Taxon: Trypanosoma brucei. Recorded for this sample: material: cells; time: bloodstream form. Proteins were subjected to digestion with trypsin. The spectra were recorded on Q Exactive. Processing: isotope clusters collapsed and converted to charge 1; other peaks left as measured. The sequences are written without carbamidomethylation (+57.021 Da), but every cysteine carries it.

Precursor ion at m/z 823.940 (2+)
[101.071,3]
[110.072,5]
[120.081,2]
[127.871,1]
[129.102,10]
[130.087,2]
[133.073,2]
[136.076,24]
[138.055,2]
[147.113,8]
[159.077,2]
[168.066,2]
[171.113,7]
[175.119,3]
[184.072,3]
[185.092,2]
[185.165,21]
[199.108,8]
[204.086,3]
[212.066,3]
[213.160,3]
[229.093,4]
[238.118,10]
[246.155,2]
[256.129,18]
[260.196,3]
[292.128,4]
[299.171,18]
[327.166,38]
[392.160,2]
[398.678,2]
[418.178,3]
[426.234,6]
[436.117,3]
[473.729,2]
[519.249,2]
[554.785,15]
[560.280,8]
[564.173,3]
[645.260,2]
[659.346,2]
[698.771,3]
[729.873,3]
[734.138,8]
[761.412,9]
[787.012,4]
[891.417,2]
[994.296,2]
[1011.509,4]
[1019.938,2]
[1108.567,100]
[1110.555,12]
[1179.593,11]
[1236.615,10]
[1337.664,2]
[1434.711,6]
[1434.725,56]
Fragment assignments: 147.11 y1 +K, 761.41 y8, 1011.51 y10 +SY, 1108.57 y11 +P, 554.79 y11(2+), 1179.59 y12 +A, 1236.62 y13 +G, 1337.66 y14 +T, 1434.73 y15 +P, 213.16 b2 +VI, 129.10 y1-H2O, 130.09 y1-NH3, 185.17 a2, 159.08 TG internal, 171.11 PT-CO internal, 185.09 PS internal, 199.11 PT internal, 238.12 PTG-H2O internal, 256.13 PTG internal, 292.13 YGA internal, 327.17 PTGA internal, 101.07 immonium Q, 136.08 immonium Y
Sequences that fit:
- VIPTGAPSYGAATSQVK (prob. 99%)
Modified residues: none
Chemical formula: C73H119N19O24
Calculated mass: 1645.8675 Da
Bonds covered: 8 of 16
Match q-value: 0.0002
Source protein: UBX domain-containing protein (Tb05.28F8.790, Q57W23)
Location: 398-414
Species: Trypanosoma brucei
Measured neutral mass: 1645.865 Da